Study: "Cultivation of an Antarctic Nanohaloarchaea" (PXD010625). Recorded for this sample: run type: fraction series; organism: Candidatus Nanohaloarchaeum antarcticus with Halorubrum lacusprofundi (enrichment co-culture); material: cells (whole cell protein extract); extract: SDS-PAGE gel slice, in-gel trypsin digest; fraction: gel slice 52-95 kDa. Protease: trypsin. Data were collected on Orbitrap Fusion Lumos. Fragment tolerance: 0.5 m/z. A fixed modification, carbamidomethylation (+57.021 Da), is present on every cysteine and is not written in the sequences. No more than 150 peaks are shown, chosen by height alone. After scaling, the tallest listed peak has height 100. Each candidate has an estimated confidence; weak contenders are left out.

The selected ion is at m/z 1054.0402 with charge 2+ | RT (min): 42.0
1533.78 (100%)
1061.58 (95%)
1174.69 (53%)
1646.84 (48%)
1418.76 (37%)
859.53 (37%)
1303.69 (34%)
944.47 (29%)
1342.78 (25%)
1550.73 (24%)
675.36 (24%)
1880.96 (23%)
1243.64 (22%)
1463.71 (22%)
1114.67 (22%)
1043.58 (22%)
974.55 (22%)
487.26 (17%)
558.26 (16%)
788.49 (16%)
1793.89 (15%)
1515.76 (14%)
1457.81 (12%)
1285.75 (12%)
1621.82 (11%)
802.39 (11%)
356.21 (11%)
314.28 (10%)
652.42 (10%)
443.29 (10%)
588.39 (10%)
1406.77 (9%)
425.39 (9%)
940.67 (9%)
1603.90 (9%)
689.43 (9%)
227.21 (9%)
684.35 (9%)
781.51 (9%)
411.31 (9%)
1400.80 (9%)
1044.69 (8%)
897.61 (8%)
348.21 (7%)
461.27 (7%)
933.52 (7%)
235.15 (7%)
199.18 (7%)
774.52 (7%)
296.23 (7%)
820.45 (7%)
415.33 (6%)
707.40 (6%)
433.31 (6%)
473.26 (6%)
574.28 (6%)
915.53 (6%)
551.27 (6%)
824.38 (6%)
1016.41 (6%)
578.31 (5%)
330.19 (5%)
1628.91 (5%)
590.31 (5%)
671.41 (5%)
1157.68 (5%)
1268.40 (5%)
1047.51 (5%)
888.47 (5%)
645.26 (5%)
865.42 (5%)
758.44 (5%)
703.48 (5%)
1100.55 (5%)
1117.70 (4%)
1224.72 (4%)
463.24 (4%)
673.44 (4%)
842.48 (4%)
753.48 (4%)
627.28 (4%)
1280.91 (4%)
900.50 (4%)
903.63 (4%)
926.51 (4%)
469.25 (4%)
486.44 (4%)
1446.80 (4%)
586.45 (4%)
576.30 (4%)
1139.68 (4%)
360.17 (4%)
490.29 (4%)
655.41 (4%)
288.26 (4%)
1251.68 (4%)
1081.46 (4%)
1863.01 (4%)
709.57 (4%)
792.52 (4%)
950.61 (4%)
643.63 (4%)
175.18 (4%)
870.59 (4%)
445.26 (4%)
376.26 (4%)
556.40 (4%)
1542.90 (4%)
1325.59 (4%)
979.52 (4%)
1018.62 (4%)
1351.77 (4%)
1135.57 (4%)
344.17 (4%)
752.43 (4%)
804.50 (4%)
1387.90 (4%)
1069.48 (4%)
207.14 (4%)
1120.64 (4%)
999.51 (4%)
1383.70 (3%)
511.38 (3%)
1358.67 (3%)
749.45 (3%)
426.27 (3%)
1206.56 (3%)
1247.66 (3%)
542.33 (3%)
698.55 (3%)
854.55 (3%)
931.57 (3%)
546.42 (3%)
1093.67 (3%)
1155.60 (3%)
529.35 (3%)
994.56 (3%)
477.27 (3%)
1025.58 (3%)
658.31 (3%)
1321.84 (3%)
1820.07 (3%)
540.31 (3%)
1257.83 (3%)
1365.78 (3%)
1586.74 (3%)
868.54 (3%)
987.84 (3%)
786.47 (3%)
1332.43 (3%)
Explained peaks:
* 1533.78 = y13
* 1061.58 = y9
* 1174.69 = y10
* 1646.84 = y14
* 1418.76 = y12
* 859.53 = y7
* 1303.69 = y11
* 675.36 = y5
* 1880.96 = y16
* 1043.58 = y9-H2O
* 974.55 = y8
* 788.49 = y6
* 1793.89 = y15
* 1515.76 = y13-H2O
* 1285.75 = y11-H2O
* 314.28 = b3
* 652.42 = y11++
* 443.29 = b4-H2O
* 588.39 = y4
* 425.39 = y3
* 689.43 = b6
* 227.21 = b2
* 1400.80 = y12-H2O
* 1044.69 = y9-H2O isotope
* 461.27 = b4
* 933.52 = b8
* 199.18 = a2
* 296.23 = b3-H2O
* 433.31 = a4
* 915.53 = b8-H2O
* 1628.91 = y14-H2O
* 671.41 = b6-H2O
* 1157.68 = y10-NH3
* 842.48 = y7-NH3
* 288.26 = y2
* 1863.01 = y16-H2O
* 175.18 = y1
* 556.40 = b5-H2O
* 1018.62 = a9
* 804.50 = b7
* 426.27 = y3 isotope
* 546.42 = a5
* 786.47 = b7-H2O
Shortlist: {"LLSFLDDEISDALSYHLR": "99%"}
Modifications: none
Chemical formula: C95H147N23O31
Matched intensity: 53%
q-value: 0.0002
Precursor neutral mass: 2106.066 Da
Order taken from the database: none